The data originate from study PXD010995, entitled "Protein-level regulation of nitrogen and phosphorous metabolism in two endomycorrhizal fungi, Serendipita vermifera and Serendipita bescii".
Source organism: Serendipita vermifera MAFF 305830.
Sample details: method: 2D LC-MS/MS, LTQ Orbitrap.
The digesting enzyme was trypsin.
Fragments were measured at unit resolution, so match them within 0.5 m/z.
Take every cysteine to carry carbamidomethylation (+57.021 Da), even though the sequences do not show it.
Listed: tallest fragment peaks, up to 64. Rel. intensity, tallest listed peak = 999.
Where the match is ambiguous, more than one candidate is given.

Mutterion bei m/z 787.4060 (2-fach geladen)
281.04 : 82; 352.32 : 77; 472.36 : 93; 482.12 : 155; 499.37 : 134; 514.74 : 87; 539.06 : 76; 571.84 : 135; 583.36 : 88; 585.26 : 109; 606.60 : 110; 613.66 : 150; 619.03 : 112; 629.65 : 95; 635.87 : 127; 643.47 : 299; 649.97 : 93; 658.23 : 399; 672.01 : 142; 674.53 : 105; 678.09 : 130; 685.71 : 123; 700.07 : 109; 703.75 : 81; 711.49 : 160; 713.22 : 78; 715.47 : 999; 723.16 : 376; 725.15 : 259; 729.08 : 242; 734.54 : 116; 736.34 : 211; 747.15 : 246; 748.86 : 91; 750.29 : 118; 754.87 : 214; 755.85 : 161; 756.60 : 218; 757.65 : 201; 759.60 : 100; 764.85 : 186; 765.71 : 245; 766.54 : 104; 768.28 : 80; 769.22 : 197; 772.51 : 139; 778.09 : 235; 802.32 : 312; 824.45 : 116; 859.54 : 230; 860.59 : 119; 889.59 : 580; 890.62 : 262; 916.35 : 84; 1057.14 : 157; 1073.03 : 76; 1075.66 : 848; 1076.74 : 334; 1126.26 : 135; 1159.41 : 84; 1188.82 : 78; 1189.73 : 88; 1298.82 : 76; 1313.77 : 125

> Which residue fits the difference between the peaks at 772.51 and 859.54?
Subtraction gives 87.03, which matches the residue mass of serine (S) (87.03).

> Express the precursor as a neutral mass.
M = (m/z − 1.00728) × 2 = 1572.797 Da.

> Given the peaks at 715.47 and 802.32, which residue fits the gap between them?
Subtraction gives 86.85, which matches the residue mass of serine (S) (87.03).

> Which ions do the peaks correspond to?
499.37 [b5], 658.23 [y6], 715.47 [y7], 772.51 [b7], 802.32 [y8], 859.54 [b8], 860.59 [b8 M+1], 889.59 [y9], 890.62 [y9 M+1], 916.35 [b9], 1075.66 [y10], 1076.74 [y10 M+1], 1188.82 [y11]

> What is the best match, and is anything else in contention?
1. GQSLIWSSGPIDASR, 99%

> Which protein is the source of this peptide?
Uncharacterized protein (M408DRAFT_152610, A0A0C2X5B1), residues 114 to 128.

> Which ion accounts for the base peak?
That peak, m/z 715.47, is y7: the last 7 residues (GPIDASR), charge 1+.